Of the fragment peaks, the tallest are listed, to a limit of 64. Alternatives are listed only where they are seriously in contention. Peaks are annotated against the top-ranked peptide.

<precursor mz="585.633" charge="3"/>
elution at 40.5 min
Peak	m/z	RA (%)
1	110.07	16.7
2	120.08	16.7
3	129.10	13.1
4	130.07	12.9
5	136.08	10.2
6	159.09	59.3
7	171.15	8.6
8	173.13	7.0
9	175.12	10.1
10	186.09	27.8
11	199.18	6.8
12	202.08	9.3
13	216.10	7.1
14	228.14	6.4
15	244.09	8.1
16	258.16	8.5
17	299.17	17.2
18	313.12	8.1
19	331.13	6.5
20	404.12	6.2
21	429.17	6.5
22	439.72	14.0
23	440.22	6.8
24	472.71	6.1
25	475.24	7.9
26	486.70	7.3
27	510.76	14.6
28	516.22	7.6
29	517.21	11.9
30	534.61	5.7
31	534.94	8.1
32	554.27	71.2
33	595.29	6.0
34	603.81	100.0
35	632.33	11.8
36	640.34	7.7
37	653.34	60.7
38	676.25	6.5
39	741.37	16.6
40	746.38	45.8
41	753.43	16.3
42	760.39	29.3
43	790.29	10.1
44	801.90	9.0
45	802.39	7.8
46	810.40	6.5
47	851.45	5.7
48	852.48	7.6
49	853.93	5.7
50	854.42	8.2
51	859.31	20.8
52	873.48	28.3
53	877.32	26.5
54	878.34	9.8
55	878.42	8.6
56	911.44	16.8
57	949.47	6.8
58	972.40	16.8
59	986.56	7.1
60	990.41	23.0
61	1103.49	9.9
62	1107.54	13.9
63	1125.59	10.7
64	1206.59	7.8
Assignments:
640.34 → y5
753.43 → y6 +L
852.48 → y7 +V
1125.59 → y10 +SDA
741.37 → y13(2+) +DQI
517.21 → b4
129.10 → y1-H2O
110.07 → imm(H)
Possible peptides:
1. IC(+57.02)DQISDAVLDAH(+57.02)LK | 0.35
2. anything else | 0.65

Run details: Organism of origin: Scophthalmus maximus. The sample was digested using trypsin. The peptide ions were fragmented by HCD; the mass spectrometer was Q Exactive HF.